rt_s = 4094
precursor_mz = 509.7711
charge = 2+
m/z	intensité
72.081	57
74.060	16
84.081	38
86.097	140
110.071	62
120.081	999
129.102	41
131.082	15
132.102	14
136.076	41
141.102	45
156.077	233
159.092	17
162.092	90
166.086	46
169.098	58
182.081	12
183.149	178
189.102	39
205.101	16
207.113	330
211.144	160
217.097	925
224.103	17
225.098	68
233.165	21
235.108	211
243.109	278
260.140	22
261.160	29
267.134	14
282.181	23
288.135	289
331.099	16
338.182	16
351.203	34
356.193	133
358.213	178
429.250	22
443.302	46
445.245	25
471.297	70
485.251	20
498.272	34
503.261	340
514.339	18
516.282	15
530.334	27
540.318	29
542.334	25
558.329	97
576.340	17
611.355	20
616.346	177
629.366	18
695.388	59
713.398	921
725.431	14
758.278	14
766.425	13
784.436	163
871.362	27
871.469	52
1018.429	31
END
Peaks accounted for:
* 120.081 = immonium F
* 217.097 = b2-18
* 713.398 = y6
* 503.261 = y4
* 207.113 = a2
* 288.135 = b3-18
* 243.109 = y2
* 156.077 = y1
* 235.108 = b2
* 358.213 = int(PLF)
* 183.149 = int(PL-28)
* 616.346 = y5
* 784.436 = y7
* 211.144 = int(PL)
* 86.097 = immonium L/I
* 356.193 = y3
* 558.329 = int(PLFLS)
* 471.297 = int(PLFL)
* 225.098 = y2-18
* 110.071 = immonium H
* 695.388 = y6-18
* 169.098 = int(AP)
* 871.469 = y8
* 141.102 = int(AP-28)
* 498.272 = b5-18
* 261.160 = int(LF)
* 282.181 = int(APL)
* 429.250 = int(APLF)
* 233.165 = int(LF-28)
* 485.251 = y4-18
* 338.182 = y3-18
* 516.282 = b5
* 766.425 = y7-18
Rank 1: FSAPLFLSH - 99%
Modified residues: none
Formula: C50H71N11O12
Precursor error: -0.7 ppm
Share of listed intensity explained: 88%
Bonds covered: 8 of 8
Species: Homo sapiens
Neutral mass: 1017.528 Da

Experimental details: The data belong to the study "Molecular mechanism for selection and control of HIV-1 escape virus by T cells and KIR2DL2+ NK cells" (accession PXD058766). Species listed for the study: Homo sapiens and Human immunodeficiency virus 1. There was no protease digestion in this experiment. The instrument used was Q Exactive HF.